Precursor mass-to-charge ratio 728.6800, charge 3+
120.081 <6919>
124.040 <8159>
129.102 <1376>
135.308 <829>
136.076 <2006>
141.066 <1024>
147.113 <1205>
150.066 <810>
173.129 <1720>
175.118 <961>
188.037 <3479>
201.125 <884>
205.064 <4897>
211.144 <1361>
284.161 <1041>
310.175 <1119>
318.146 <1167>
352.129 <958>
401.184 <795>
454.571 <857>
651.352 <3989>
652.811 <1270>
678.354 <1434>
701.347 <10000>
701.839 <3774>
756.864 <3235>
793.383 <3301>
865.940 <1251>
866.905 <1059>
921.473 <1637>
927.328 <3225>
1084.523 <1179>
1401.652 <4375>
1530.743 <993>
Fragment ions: 120.081 -> immonium F, 136.076 -> immonium Y, 141.066 -> b2-64, 173.129 -> int. SI-28, 175.118 -> y1, 201.125 -> int. SI, 205.064 -> b2, 318.146 -> int. PGY, 352.129 -> b3, 652.811 -> y11^2, 678.354 -> y6, 701.347 -> y12^2, 756.864 -> y13-18^2, 793.383 -> y7, 865.940 -> y15^2, 921.473 -> y8, 1084.523 -> y9, 1530.743 -> y13
Matches:
1) GM(+15.99)FTSIEPGYYKDGEFGIR as its M+1 isotope | 99%
Mods: oxidation on M2 | Monoisotopic mass: 2182.0041 Da | Cleavages seen: 11 of 18 | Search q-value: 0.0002 | Source protein: Xaa-Pro aminopeptidase 2 (XPNPEP2, O43895) | Location: 549-567 | Species: Homo sapiens | Order not fixed by the main ion series: G1-M2, S5-I6, G9-Y10, G14-I18

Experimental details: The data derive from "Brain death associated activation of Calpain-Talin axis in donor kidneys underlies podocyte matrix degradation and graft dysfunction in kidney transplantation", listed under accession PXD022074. Biological source: Homo sapiens. The sample: run type: fraction series; material: kidney cortex biopsy, pooled; fraction: gel slice 09. Enzyme: trypsin. The mass spectrometer used for acquisition was Q Exactive HF.